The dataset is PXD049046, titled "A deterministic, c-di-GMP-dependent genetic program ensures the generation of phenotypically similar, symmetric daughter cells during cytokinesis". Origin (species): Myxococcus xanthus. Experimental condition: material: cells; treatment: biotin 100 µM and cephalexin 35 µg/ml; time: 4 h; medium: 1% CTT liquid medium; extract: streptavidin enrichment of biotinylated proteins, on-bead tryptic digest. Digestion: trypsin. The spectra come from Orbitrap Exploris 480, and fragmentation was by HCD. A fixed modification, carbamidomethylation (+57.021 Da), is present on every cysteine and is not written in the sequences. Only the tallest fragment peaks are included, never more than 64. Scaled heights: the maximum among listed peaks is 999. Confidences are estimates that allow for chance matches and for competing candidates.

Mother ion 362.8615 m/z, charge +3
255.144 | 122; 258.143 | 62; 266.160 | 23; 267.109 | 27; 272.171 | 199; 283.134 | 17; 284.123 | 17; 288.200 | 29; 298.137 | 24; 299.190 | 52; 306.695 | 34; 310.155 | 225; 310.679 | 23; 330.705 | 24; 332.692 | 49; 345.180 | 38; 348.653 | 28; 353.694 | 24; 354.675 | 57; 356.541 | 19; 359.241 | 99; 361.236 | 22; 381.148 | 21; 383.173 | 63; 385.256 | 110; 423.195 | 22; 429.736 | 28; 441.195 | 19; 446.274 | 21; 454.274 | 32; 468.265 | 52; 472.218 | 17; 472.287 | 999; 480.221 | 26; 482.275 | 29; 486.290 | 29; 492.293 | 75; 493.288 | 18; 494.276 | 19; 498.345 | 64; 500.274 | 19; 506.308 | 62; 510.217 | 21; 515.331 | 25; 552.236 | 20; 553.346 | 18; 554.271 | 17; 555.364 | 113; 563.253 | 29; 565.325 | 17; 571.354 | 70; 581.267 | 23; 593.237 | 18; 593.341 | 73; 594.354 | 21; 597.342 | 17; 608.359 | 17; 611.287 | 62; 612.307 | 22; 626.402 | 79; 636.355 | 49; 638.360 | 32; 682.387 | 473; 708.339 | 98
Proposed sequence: AGHDVTFLAR, probability 90%
Elemental formula: C48H75N15O14 | Theoretical neutral mass: 1085.5618 Da | Precursor mass error: +0.8 ppm | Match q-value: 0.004 | Stretches of unproven order: A1-D4, L8-R10
Fragment assignments: 359.241 = y3, 506.308 = y4, 563.253 = b6-H2O, 480.221 = b5, 581.267 = b6, 381.148 = b4